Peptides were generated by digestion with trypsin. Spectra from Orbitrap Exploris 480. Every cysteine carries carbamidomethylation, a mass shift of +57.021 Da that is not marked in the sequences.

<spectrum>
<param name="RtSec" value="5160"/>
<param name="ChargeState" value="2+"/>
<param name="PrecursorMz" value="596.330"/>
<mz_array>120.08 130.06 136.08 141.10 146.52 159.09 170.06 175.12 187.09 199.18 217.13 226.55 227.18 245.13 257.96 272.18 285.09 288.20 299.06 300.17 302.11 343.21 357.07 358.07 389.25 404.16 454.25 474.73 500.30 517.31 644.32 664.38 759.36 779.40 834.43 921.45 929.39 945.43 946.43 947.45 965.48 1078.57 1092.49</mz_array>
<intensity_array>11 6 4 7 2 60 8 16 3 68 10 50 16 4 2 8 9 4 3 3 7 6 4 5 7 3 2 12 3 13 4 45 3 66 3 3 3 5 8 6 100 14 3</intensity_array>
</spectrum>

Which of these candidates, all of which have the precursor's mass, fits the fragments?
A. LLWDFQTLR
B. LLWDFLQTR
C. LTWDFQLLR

It is A, LLWDFQTLR. How many b and y ions match? 9 for A, 7 for B and 3 for C.

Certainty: near certain
Assignments:
* 120.08 = F immonium
* 159.09 = W immonium
* 175.12 = y1
* 199.18 = a2
* 227.18 = b2
* 272.18 = int(LW-28)
* 288.20 = y2
* 300.17 = int(LW)
* 302.11 = int(WD)
* 389.25 = y3
* 474.73 = y7-17^2+
* 517.31 = y4
* 664.38 = y5
* 779.40 = y6
* 965.48 = y7
* 1078.57 = y8